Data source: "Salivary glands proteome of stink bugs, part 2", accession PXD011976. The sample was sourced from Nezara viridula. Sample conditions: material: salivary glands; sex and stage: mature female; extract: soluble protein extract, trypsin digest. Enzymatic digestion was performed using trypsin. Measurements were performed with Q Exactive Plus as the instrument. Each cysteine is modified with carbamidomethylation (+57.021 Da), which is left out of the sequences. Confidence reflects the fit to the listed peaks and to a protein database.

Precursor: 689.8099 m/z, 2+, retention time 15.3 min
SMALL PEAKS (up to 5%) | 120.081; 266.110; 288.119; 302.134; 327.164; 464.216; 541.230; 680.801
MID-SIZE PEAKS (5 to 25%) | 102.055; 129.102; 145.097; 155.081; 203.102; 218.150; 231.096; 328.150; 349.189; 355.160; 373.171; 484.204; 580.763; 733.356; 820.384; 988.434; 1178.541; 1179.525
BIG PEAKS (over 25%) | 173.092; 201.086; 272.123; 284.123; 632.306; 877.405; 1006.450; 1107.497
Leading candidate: AEATEGSTPADMAK
P(correct): 0.99
PTMs: none | Monoisotopic mass: 1377.6082 Da | Error: -2.1 ppm | Matched intensity: 93% | Cleavages seen: 10 of 13 | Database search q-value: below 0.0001 | Protein match: Uncharacterized protein (NEZAVI_LOCUS2354, A0A9P0E2T0) | Protein positions: 398-411 | Species: Nezara viridula | Precursor neutral mass: 1377.605 Da | Order not fixed by the main ion series: A1-E2, P9-A10, A13-K14
Annotation: 218.150 -> y2; 349.189 -> y3; 464.216 -> y4; 632.306 -> y6; 733.356 -> y7; 820.384 -> y8; 877.405 -> y9; 1006.450 -> y10; 1107.497 -> y11; 1178.541 -> y12; 201.086 -> b2; 272.123 -> b3; 373.171 -> b4; 129.102 -> y1-H2O; 988.434 -> y10-H2O; 580.763 -> y12-H2O++; 355.160 -> b4-H2O; 484.204 -> b5-H2O; 541.230 -> b6-H2O; 173.092 -> a2; 680.801 -> p-H2O++; 203.102 -> TE-CO internal; 231.096 -> TE internal; 284.123 -> PAD internal; 288.119 -> TEG internal; 302.134 -> EAT internal; 102.055 -> immonium E